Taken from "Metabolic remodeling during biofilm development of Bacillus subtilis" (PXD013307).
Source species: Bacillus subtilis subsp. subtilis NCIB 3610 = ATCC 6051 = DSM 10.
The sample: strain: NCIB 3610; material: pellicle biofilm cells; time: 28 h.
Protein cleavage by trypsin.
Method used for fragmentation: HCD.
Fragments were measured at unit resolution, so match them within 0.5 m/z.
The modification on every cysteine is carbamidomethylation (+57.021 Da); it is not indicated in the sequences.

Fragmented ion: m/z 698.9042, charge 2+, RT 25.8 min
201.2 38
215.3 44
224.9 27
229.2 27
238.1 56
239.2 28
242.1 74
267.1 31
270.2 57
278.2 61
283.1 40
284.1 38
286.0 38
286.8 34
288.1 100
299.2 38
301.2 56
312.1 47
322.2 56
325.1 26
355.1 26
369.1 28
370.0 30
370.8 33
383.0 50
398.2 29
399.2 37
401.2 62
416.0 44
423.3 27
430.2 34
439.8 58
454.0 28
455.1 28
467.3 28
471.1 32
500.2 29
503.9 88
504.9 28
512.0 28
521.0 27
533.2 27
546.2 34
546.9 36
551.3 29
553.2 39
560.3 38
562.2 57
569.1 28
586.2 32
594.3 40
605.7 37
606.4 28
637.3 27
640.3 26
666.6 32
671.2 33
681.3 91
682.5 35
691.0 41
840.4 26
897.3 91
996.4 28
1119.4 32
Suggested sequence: SVTLVHK[Butyryl]GNIMK (good)
Modified residues: butyrylation on K7
Elemental formula: C62H109N17O17S
Monoisotopic mass: 1395.7908 Da
Precursor mass error: +2.2 ppm
Explained intensity: 19%
Taxon: Bacillus subtilis
Observed mass: 1395.794 Da
Order not shown by the fragments: S1-V2, G8-I10, M11-K12
Fragment annotation:
278.2 y2
288.1 b3
401.2 b4
500.2 b5
562.2 y5
606.4 y10++
637.3 b6
897.3 y7
996.4 y8